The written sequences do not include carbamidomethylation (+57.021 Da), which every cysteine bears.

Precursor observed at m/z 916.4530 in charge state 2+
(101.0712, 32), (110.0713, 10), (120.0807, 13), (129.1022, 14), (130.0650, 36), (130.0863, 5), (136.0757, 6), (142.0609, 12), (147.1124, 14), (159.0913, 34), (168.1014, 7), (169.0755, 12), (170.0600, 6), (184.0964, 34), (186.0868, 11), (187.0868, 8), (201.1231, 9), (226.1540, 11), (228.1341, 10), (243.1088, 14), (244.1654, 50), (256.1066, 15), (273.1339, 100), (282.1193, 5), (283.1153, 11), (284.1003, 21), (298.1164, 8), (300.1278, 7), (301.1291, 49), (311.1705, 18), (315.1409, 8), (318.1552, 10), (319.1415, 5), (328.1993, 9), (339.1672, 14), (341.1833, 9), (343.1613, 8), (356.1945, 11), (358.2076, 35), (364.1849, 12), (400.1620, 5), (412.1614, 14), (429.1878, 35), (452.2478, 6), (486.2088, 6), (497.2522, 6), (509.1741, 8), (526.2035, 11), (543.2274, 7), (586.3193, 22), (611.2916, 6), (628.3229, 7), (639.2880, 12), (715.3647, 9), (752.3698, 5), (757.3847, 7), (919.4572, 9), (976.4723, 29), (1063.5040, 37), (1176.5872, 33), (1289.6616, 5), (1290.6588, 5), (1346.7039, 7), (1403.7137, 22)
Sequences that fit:
1) NWQGGILSGGFEK(succ)NPK (0.90)
Explained intensity: 72% | Order not fixed by the main ion series: N1-W2, G10-F11
Fragment matches: 147.1124 y1; 244.1654 y2; 358.2076 y3; 586.3193 y4; 715.3647 y5; 919.4572 y7; 976.4723 y8; 1063.5040 y9; 1176.5872 y10; 1289.6616 y11; 1346.7039 y12; 1403.7137 y13; 301.1291 b2; 429.1878 b3; 486.2088 b4; 543.2274 b5; 129.1022 y1-H2O; 130.0863 y1-NH3; 226.1540 y2-H2O; 341.1833 y3-NH3; 757.3847 y14-H2O++; 283.1153 b2-H2O; 284.1003 b2-NH3; 412.1614 b3-NH3; 526.2035 b5-NH3; 639.2880 b6-NH3; 752.3698 b7-NH3; 273.1339 a2; 186.0868 int. QG; 201.1231 int. LS; 228.1341 int. GGI; 243.1088 int. QGG; 343.1613 int. K(succ)N; 356.1945 int. QGGI; 101.0712 imm Q; 120.0807 imm F; 159.0913 imm W; 1290.6588 y11 13C

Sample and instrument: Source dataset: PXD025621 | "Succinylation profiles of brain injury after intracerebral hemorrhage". The biological source of the sample is Mus musculus. Experimental condition: strain: C57BL/6; material: brain tissue; treatment: sham (saline injection); time: 3 days after surgery; extract: succinyllysine-enriched peptides. The sample was digested using trypsin. The mass spectrometer used was Q Exactive HF, with HCD as the fragmentation method.